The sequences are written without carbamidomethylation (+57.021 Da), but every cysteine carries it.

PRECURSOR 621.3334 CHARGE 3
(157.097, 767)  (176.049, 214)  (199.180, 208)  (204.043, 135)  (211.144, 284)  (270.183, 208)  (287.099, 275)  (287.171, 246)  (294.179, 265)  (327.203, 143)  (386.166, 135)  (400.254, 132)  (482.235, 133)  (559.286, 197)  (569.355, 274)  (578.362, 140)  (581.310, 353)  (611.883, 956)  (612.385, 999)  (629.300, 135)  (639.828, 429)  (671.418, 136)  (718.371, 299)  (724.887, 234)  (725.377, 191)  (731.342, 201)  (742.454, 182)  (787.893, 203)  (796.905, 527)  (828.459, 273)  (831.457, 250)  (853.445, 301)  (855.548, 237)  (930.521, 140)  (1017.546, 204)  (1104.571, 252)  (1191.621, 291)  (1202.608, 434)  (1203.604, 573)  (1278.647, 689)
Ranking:
- [Carbamyl]-ILGSGISSSSVLHGMVFK	0.99
Mods: carbamylation on the N-terminus
Precursor error: +0.9 ppm
Share of listed intensity explained: 45%
Protein match: T-complex protein 1 subunit theta (CCT8, P50990)
Position in protein: 207-224
Protein's organism: Homo sapiens
Annotation: 157.097 = b1, 270.183 = b2, 294.179 = y2, 327.203 = b3, 581.310 = y5, 639.828 = y12++, 718.371 = y6, 724.887 = y14++, 787.893 = y16-H2O++, 796.905 = y16++, 831.457 = y7, 853.445 = y17++, 930.521 = y8, 1017.546 = y9, 1104.571 = y10, 1191.621 = y11, 1278.647 = y12

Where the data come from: The sample comes from Homo sapiens. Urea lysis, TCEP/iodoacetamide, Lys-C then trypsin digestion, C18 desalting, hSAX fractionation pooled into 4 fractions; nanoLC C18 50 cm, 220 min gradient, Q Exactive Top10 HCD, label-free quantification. Recorded for this sample: strain: NB4; material: cells; medium: RPMI-1640; method: label-free nanoLC-MS/MS, Q Exactive, Top10 HCD. The proteins were cleaved with trypsin. Fragmentation type: HCD.